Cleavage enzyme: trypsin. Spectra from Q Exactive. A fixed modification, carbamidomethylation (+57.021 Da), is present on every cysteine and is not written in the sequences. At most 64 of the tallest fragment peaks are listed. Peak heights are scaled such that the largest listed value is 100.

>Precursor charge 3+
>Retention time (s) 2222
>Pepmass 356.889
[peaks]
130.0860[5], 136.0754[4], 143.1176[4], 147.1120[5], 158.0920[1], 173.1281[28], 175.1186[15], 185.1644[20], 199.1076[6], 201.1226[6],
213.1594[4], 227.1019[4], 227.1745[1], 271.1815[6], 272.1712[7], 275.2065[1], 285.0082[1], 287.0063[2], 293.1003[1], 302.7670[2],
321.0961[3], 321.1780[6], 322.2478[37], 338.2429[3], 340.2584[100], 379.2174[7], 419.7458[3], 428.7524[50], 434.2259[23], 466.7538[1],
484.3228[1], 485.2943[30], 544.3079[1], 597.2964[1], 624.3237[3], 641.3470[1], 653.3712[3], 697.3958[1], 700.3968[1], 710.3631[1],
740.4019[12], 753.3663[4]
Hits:
#1 VIVSQ[Deamidated]RIPR, probability 0.98
Modifications: deamidation on Q5
Chemical formula: C47H85N15O13
Monoisotopic mass: 1067.6451 Da
Share of listed intensity explained: 38%
Backbone bonds with an ion: 6 of 8
Marked peaks: 158.0920 [y1-NH3+]; 175.1186 [y1+]; 185.1644 [a2+]; 213.1594 [b2+]; 271.1815 [y4++]; 272.1712 [y2+]; 379.2174 [y6++]; 419.7458 [y7-H2O++]; 428.7524 [y7++]; 485.2943 [y8++]; 653.3712 [y5-NH3+]; 740.4019 [y6-NH3+]